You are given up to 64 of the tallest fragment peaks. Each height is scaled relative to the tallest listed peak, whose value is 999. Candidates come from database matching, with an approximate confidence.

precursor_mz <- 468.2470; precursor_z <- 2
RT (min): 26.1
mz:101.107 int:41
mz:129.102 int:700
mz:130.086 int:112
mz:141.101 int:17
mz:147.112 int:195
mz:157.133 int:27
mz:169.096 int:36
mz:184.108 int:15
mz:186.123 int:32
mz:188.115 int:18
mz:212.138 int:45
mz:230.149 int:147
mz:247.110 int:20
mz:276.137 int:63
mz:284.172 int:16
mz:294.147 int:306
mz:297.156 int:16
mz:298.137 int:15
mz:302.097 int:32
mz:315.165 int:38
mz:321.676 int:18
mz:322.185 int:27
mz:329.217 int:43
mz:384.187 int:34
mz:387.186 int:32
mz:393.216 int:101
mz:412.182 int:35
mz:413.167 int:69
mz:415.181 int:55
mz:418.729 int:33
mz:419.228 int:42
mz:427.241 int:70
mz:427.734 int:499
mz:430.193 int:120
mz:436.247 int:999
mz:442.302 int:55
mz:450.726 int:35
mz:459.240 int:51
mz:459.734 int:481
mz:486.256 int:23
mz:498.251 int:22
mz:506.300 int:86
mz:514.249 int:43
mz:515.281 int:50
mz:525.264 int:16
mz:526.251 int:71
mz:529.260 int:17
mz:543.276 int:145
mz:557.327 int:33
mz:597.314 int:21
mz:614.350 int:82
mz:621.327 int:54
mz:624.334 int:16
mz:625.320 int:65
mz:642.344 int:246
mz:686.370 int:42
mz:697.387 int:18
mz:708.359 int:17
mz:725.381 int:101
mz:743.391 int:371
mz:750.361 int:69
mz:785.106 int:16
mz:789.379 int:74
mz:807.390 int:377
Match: KGEDIVM[Oxidation]K
Est. probability: 0.99
Modifications: oxidation on M7
Theoretical neutral mass: 934.4794 Da
Error: +0.1 ppm
Share of listed intensity explained: 83%
Protein match: Pyruvate synthase (nifJ, C0D1Y1)
Protein positions: 128-135
Peak assignments: 147.112 y1; 294.147 y2; 393.216 y3; 506.300 y4; 621.327 y5; 807.390 y7; 186.123 b2; 315.165 b3; 430.193 b4; 543.276 b5; 642.344 b6; 321.676 b6²⁺; 789.379 b7; 129.102 y1-H2O; 130.086 y1-NH3; 230.149 y2-CH4SO; 276.137 y2-H2O; 329.217 y3-CH4SO; 442.302 y4-CH4SO; 557.327 y5-CH4SO; 686.370 y6-CH4SO; 743.391 y7-CH4SO; 169.096 b2-NH3; 297.156 b3-H2O; 298.137 b3-NH3; 412.182 b4-H2O; 413.167 b4-NH3; 525.264 b5-H2O; 526.251 b5-NH3; 624.334 b6-H2O; 625.320 b6-NH3; 725.381 b7-CH4SO; 101.107 a1; 515.281 a5; 614.350 a6; 436.247 parent-CH4SO²⁺; 459.240 parent-H2O²⁺; 459.734 parent-NH3²⁺; 247.110 internal-VM[Oxidation]; 302.097 internal-GED; 415.181 internal-GEDI

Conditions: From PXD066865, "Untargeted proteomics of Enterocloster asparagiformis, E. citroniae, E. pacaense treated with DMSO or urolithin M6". Digest: trypsin. The mass spectrometer used for acquisition was Orbitrap Fusion.